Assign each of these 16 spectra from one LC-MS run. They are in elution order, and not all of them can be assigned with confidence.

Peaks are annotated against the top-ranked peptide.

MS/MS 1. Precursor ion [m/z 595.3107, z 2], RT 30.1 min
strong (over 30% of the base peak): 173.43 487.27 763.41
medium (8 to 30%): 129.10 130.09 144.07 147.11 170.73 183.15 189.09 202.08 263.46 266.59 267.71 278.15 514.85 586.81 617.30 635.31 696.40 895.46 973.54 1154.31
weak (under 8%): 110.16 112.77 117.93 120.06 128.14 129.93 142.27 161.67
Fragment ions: 147.11 -> y(1) | 278.15 -> y(2) | 635.31 -> y(5) | 763.41 -> y(6) | 973.54 -> y(8) | 487.27 -> y(8)^2 | 129.10 -> y(1)-H2O | 130.09 -> y(1)-NH3 | 617.30 -> y(5)-H2O | 189.09 -> a(2) | 696.40 -> internal PLKVEE
Best match: DTPLKVEEMK - very high

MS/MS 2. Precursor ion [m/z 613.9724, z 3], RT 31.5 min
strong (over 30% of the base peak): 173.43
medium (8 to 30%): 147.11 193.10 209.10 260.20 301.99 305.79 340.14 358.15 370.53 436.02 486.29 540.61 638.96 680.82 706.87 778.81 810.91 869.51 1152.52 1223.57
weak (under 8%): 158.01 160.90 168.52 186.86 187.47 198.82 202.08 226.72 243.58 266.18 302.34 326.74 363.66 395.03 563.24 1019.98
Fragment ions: 147.11 -> y(1) | 260.20 -> y(2) | 486.29 -> y(4) | 869.51 -> y(7) | 540.61 -> y(13)^3 | 358.15 -> b(3) | 340.14 -> b(3)-H2O | 193.10 -> a(2)
Best match: GYHASEYYNRIPELK - high

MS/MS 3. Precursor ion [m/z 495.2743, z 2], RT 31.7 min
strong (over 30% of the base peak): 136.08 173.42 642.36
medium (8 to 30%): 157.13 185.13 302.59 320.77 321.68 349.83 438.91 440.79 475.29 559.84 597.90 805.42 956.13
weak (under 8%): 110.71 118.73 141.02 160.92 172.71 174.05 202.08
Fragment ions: 642.36 -> y(6) | 321.68 -> y(6)^2 | 805.42 -> y(7) | 185.13 -> b(2) | 157.13 -> a(2) | 136.08 -> imm(Y)
Best match: IAYPAEGLR - high

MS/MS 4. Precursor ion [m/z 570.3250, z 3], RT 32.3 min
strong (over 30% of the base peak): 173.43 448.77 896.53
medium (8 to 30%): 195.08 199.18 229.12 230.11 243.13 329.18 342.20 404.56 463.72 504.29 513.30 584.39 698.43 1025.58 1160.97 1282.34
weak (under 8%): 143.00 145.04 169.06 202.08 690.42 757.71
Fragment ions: 584.39 -> y(5) | 698.43 -> y(6) | 896.53 -> y(8) | 448.77 -> y(8)^2 | 1025.58 -> y(9) | 513.30 -> y(9)^2 | 230.11 -> b(2) | 329.18 -> b(3) | 504.29 -> y(9)-H2O^2 | 342.20 -> internal VEL
Best match: TQVELIEPTNPALKR - high

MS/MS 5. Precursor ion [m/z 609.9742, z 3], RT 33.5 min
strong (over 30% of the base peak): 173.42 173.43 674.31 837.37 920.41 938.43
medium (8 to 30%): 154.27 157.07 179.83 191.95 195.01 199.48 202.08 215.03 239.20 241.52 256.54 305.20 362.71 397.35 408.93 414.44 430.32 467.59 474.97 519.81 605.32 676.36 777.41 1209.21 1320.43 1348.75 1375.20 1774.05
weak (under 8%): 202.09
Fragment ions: 605.32 -> y(6) | 676.36 -> y(7) | 777.41 -> y(8) | 674.31 -> b(6) | 837.37 -> b(7) | 938.43 -> b(8) | 920.41 -> b(8)-H2O
Best match: RDDSSLYTITASNSLGK - high

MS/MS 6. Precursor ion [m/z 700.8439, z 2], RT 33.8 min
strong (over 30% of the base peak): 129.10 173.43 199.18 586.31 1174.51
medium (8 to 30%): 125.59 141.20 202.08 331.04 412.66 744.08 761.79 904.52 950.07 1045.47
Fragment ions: 586.31 -> y(4) | 1045.47 -> y(8) | 1174.51 -> y(9) | 199.18 -> a(2)
Best match: LIEDTQDWQPR - high

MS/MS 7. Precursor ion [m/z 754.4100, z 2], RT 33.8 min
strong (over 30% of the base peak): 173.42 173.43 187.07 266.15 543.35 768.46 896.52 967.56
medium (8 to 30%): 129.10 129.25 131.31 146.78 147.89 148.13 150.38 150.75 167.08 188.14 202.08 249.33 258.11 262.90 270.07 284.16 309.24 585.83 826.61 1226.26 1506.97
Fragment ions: 543.35 -> y(5) | 768.46 -> y(8) | 896.52 -> y(10) | 967.56 -> y(11) | 187.07 -> b(2) | 258.11 -> b(3) | 129.10 -> y(1)-H2O | 266.15 -> internal PSV-H2O | 284.16 -> internal PSV
Best match: DAAPSVAGAPGAPISVK - high

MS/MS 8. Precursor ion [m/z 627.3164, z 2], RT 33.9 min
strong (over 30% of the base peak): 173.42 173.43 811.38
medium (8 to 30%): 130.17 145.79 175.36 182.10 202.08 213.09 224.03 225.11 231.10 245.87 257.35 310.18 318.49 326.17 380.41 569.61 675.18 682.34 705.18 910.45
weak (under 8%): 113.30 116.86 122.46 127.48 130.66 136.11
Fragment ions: 310.18 -> y(2) | 682.34 -> y(6) | 811.38 -> y(7) | 910.45 -> y(8) | 231.10 -> b(2) | 213.09 -> b(2)-H2O | 326.17 -> b(3)-H2O
Best match: ETLVEDSGLYK - very high

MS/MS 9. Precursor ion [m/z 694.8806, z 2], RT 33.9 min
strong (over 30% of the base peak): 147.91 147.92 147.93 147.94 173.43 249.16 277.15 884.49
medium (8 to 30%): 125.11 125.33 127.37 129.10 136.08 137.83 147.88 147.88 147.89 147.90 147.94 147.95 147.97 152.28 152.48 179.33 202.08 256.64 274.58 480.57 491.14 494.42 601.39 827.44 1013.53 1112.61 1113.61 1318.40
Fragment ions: 884.49 -> y(9) | 1013.53 -> y(10) | 1112.61 -> y(11) | 277.15 -> b(2) | 249.16 -> a(2) | 136.08 -> imm(Y) | 1113.61 -> y(11) isotope
Best match: LYVEPTAIAGAQR - high

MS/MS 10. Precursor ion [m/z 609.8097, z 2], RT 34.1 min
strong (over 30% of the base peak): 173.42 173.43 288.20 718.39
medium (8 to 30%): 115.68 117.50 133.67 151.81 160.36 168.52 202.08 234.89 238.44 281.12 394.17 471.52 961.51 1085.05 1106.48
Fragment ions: 288.20 -> y(2) | 718.39 -> y(6) | 961.51 -> y(9)
Best match: EQTAAPAFDLR - high

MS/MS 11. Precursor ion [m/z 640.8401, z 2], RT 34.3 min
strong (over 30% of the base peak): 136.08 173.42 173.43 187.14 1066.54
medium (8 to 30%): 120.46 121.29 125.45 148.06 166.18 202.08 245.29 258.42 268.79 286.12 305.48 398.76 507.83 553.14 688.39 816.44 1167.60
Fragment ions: 688.39 -> y(6) | 816.44 -> y(7) | 1066.54 -> y(9) | 1167.60 -> y(10) | 187.14 -> a(2) | 136.08 -> imm(Y)
Best match: ITSYQIDALEK - high

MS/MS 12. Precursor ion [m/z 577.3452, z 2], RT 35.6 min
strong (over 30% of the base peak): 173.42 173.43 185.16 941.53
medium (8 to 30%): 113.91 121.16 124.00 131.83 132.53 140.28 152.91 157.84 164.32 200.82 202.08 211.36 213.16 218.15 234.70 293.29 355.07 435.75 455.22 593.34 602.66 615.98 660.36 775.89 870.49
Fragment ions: 218.15 -> y(2) | 660.36 -> y(6) | 870.49 -> y(8) | 435.75 -> y(8)^2 | 941.53 -> y(9) | 213.16 -> b(2) | 185.16 -> a(2)
Best match: LVAPIVEVDAK - high

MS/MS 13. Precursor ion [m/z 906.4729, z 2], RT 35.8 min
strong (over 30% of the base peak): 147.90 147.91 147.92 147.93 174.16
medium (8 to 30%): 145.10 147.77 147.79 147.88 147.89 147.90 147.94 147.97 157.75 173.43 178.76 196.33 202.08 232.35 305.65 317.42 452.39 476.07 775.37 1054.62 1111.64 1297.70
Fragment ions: 1054.62 -> y(10) | 1111.64 -> y(11) | 1297.70 -> y(13)
Best match: AINESGEGPPSELTVIAK - low

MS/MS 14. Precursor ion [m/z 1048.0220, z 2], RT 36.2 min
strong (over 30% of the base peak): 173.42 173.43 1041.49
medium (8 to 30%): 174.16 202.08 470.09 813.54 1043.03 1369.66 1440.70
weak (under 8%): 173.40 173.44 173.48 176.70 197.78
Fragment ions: 1041.49 -> y(9) | 1369.66 -> y(13) | 1440.70 -> y(14)
Best match: IIAENNAGLGTPSPSSEFYK - low

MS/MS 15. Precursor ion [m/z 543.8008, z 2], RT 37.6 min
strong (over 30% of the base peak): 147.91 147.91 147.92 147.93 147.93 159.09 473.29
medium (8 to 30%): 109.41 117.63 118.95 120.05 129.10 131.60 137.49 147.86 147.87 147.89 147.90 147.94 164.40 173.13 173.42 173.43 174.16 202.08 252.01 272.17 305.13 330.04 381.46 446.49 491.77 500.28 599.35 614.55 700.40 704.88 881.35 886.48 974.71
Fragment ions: 272.17 -> y(2) | 500.28 -> y(4) | 599.35 -> y(5) | 700.40 -> y(6) | 886.48 -> y(7) | 173.13 -> a(2) | 159.09 -> imm(W)
Best match: LSWTVVEPR - very high

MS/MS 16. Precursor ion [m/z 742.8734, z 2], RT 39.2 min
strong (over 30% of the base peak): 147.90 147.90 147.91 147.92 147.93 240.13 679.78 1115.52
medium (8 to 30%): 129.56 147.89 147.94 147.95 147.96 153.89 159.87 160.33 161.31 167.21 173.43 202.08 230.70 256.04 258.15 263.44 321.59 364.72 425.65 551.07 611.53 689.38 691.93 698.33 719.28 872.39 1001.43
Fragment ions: 872.39 -> y(7) | 1001.43 -> y(8) | 258.15 -> b(3) | 240.13 -> b(3)-H2O
Best match: ISGLLEGSDYQFR - high

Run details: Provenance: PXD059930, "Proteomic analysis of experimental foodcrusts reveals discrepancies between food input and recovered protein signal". Proteins were digested with trypsin. Fragmentation was carried out by HCD, with Orbitrap Fusion as the instrument.